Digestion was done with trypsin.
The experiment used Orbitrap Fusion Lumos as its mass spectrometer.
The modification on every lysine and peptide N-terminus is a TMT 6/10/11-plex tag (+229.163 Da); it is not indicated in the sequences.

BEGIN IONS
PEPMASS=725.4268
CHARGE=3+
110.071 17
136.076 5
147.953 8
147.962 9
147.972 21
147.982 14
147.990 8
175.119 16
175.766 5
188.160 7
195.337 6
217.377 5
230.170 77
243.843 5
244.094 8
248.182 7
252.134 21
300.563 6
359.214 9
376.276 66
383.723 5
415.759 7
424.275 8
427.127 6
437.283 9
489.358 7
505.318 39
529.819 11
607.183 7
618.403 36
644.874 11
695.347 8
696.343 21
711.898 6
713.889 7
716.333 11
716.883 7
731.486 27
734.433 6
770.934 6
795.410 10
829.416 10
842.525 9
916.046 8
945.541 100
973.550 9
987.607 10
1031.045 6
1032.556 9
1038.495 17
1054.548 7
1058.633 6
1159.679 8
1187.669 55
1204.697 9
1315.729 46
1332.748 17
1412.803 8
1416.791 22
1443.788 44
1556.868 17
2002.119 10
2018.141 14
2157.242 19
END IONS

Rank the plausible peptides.
DKQDLEQQLLEK [0.99]

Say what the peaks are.
intact tag = 230.170 | int QD = 244.094 | y1+ = 376.276 | b3++ = 415.759 | y2+ = 505.318 | b5++ = 529.819 | y3+ = 618.403 | b8-NH3++ = 713.889 | y4+ = 731.486 | y5-NH3+ = 842.525 | b4+ = 945.541 | y6+ = 987.607 | b5+ = 1058.633 | a6+ = 1159.679 | b6+ = 1187.669 | b7+ = 1315.729 | b8+ = 1443.788 | b9+ = 1556.868

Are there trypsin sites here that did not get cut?
1 (after K2).